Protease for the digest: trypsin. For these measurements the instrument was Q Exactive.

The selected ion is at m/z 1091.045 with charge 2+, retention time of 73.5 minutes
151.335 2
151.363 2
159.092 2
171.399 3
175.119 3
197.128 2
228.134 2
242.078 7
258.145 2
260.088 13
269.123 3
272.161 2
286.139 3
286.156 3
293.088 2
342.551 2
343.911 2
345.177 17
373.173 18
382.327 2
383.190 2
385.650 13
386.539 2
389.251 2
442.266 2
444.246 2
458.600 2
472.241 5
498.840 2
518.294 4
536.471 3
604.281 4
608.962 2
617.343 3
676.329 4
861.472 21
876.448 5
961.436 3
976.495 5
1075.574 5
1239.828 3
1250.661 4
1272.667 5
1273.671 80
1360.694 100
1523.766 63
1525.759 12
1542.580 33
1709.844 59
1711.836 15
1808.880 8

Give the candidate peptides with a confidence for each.
DSGIVWYSPTVDITEQ[+0.9840]TIR
Probability correct: 98%
Competing matches: n/a

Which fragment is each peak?
imm. W 159.092; y1 175.119; b3-H2O 242.078; int(SGI) 258.145; b3 260.088; int(SPT) 286.139; int(VW) 286.156; a4 345.177; b4 373.173; y3 389.251; a5 444.246; b5 472.241; y4 518.294; y7 861.472; y8 976.495; y9 1075.574; y11 1273.671; y12 1360.694; y13 1523.766; y14 1709.844

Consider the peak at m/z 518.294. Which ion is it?
At m/z 518.294: y4, corresponding to the last 4 residues (QTIR), charge 1+.

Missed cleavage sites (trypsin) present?
Zero missed sites.

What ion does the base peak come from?
At m/z 1360.694 the ion is y12, which denotes the last 12 residues (SPTVDITEQTIR), charge 1+.